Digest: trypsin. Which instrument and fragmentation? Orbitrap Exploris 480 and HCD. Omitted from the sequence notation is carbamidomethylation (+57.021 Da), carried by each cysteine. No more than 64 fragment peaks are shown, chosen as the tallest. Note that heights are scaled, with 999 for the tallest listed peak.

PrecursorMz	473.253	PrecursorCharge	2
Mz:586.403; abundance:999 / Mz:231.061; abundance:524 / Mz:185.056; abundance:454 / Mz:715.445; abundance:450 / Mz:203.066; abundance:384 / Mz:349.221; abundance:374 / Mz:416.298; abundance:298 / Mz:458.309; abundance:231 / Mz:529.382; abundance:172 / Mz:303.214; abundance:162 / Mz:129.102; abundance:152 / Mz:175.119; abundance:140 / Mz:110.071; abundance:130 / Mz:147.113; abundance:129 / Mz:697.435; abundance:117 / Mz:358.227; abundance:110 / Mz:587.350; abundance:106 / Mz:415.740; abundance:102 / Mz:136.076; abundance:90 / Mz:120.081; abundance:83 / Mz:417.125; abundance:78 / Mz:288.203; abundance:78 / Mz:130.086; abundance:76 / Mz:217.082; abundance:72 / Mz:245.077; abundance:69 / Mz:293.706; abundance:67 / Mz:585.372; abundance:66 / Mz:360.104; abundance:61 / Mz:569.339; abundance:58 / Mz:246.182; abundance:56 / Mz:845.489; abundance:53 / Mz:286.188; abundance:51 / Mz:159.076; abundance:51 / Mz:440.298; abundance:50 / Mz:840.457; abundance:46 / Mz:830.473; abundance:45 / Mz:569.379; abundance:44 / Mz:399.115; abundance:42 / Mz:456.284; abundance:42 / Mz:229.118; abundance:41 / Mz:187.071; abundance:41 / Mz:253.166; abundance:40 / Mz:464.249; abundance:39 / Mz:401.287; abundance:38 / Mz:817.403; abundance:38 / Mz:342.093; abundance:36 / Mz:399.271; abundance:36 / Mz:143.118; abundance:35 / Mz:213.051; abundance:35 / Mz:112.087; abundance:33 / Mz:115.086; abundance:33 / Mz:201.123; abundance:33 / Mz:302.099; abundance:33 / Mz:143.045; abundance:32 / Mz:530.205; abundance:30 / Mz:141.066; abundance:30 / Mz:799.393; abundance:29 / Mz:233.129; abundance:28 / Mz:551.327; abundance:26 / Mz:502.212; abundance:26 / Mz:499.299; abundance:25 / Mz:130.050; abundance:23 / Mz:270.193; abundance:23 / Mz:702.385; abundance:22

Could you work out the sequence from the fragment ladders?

Charge 2+ and m/z 473.253 put the neutral mass of the precursor at 944.491 Da.

Beginning at water plus a proton (19.018), read the y ions from the C-terminus:
y1 147.113: +128.095 = K
y2 303.214: +156.101 = R
y3 416.298: +113.084 = L/I
y4 529.382: +113.084 = L/I
y5 586.403: +57.021 = G
y6 715.445: +129.042 = E
y7 830.473: +115.028 = D
Step from the final y ion to the whole peptide (MH+): 115.03 = D

For the b series, read from the N-terminus and start from a proton (1.007):
b2 231.061: +230.054 = perhaps D + D
b3 360.104: +129.043 = E
b4 417.125: +57.021 = G
b5 530.205: +113.080 = L/I
b7 799.393: +269.188 = a gap, perhaps L/I + R
Beyond the last b ion, up to the whole peptide (MH+, less water): 128.10 = K

Sequence matched: DDEGLIRK (theoretical mass 944.493 Da). The ladders do not distinguish L from I.

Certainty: almost certain
What each peak is: 147.113 y1, 303.214 y2, 416.298 y3, 529.382 y4, 586.403 y5, 293.706 y5++, 715.445 y6, 358.227 y6++, 830.473 y7, 415.740 y7++, 231.061 b2, 360.104 b3, 417.125 b4, 530.205 b5, 799.393 b7, 129.102 y1-H2O, 130.086 y1-NH3, 286.188 y2-NH3, 399.271 y3-NH3, 569.379 y5-NH3, 697.435 y6-H2O, 349.221 y6-H2O++, 213.051 b2-H2O, 342.093 b3-H2O, 399.115 b4-H2O, 203.066 a2, 502.212 a5, 464.249 precursor-H2O++, 159.076 int EG-CO, 187.071 int EG, 217.082 int DE-CO, 245.077 int DE, 270.193 int IR, 302.099 int DEG, 440.298 int GLIR, 112.087 immonium R-NH3